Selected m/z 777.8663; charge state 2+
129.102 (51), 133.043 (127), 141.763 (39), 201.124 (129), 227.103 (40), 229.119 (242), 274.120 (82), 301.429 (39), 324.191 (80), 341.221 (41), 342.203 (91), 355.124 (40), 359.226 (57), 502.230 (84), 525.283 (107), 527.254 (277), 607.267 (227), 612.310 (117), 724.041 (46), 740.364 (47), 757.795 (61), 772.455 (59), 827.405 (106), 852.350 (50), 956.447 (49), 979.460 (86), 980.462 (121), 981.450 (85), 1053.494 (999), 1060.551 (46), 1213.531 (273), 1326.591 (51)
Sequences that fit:
- EVLC[+57.0215]PESQSPN[-17.0265]GVR	more likely than not, 70%
- something unlisted	less likely, 30%
Observed mass: 1553.718 Da
Peak labels:
133.043  immonium C(cam)
201.124  a2+
227.103  internal PE
229.119  b2+
324.191  b3-H2O+
342.203  b3+
502.230  b4+
525.283  y5+
527.254  y10++
607.267  y11++
612.310  y6+
740.364  y7+
827.405  y8+
956.447  y9+
1053.494  y10+
1213.531  y11+

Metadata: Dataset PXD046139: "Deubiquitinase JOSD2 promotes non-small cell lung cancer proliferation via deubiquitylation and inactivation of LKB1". The sample derives from Homo sapiens. Sample conditions: material: cell lysate affinity pull-down. Enzyme: trypsin. Which instrument and fragmentation? Q Exactive Plus and HCD.